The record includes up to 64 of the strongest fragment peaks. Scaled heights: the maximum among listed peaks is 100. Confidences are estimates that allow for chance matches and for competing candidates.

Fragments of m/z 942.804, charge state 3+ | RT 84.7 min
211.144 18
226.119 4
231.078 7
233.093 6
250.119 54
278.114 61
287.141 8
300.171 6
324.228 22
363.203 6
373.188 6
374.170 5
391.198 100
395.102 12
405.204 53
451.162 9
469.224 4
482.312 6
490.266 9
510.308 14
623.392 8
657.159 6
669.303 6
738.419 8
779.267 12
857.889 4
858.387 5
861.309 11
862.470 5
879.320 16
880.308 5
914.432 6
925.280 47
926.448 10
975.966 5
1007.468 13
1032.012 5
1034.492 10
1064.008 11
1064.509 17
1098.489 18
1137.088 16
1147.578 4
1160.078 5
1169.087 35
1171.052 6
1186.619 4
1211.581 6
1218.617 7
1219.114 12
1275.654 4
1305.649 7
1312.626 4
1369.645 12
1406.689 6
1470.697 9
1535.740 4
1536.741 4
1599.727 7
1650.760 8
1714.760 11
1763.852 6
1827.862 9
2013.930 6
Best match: NYIVPILWLN[Deamidated]ETGTIGDEKAEM[Oxidation]FR (0.98)
Calculated monoisotopic mass: 2825.3946 Da
Share of listed intensity explained: 71%
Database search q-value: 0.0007
Stretches of unproven order: N1-Y2, P5-I6, G16-D17, E18-K19, A20-E21, M22-R24
What each peak is:
391.198  b3
278.114  b2
250.119  a2
1169.087  y20^2
324.228  internal-PIL
1098.489  y9
211.144  internal-PI
1064.509  y18^2+i
510.308  internal-PILW
1007.468  y17^2
1219.114  y21^2+i
1369.645  y12
1714.760  y15
1064.008  y18^2
1034.492  y9-CH4SO
926.448  y7
1470.697  y13
1827.862  y16
490.266  b4
1650.760  y15-CH4SO
623.392  internal-PILWL
738.419  internal-PILWLN[Deamidated]
1305.649  y12-CH4SO
1218.617  y21^2
1599.727  y14
300.171  internal-LW
914.432  y16^2
373.188  b3-H2O
1763.852  y16-CH4SO
1211.581  y10
669.303  y5
363.203  a3
2013.930  y17
1406.689  y13-CH4SO
858.387  y15^2+i
374.170  b3-NH3
1032.012  y18-CH4SO^2
1160.078  y20-H2O^2
857.889  y15^2
469.224  y3
1147.578  y10-CH4SO
1536.741  y14-CH4SO+i
1186.619  y21-CH4SO^2
1312.626  y11
1535.740  y14-CH4SO

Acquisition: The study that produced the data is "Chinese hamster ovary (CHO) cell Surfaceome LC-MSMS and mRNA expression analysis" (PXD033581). Sample: Cricetulus griseus. The sample: strain: CHO cells; material: cells; extract: cell surface capture N-glycopeptides (biotin hydrazide, streptavidin, PNGaseF release). The proteins underwent trypsin digestion. Analysis was carried out on Q Exactive HF-X.